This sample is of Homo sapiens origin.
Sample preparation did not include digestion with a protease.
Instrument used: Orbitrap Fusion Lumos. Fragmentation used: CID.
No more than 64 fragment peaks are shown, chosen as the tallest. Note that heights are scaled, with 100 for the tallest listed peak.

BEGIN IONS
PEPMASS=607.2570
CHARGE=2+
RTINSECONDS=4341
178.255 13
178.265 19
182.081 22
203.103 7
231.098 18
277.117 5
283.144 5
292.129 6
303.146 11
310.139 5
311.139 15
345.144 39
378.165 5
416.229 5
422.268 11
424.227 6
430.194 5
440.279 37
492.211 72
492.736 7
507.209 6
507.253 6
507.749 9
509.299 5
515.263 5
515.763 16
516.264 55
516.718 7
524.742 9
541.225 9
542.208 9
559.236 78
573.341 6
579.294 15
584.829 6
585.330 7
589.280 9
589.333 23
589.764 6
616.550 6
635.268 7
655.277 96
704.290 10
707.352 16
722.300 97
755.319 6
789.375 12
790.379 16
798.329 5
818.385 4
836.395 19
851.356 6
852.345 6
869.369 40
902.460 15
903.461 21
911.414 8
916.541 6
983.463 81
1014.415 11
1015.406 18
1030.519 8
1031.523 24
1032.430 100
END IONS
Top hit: SLNDEYFYY (99%)
Mass error: +1.6 ppm
Share of listed intensity explained: 52%
Cleavages seen: 5 of 8
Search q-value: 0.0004
Source protein: F-box/LRR-repeat protein 5 (FBXL5, Q9UKA1)
Residues: 653-661
Measured neutral mass: 1212.499 Da
Residues the ladder does not order: S1-D4
Fragment assignments: y1 at 182.081, YF-CO internal at 283.144, YF internal at 311.139, y2 at 345.144, b4 at 430.194, y3 at 492.211, b5-H2O at 541.225, b5-NH3 at 542.208, b5 at 559.236, y4 at 655.277, b6-H2O at 704.290, b6 at 722.300, b7-H2O at 851.356, b7-NH3 at 852.345, b7 at 869.369, b8-H2O at 1014.415, b8-NH3 at 1015.406, b8 at 1032.430
Likely also present: TEFEQYLHF (2+), giving b2 at 231.098, y2 at 303.146, b3 at 378.165, y3 at 416.229, b4 at 507.209, y4 at 579.294, b5 at 635.268, y5 at 707.352, b6 at 798.329, y6 at 836.395, b7 at 911.414, y7 at 983.463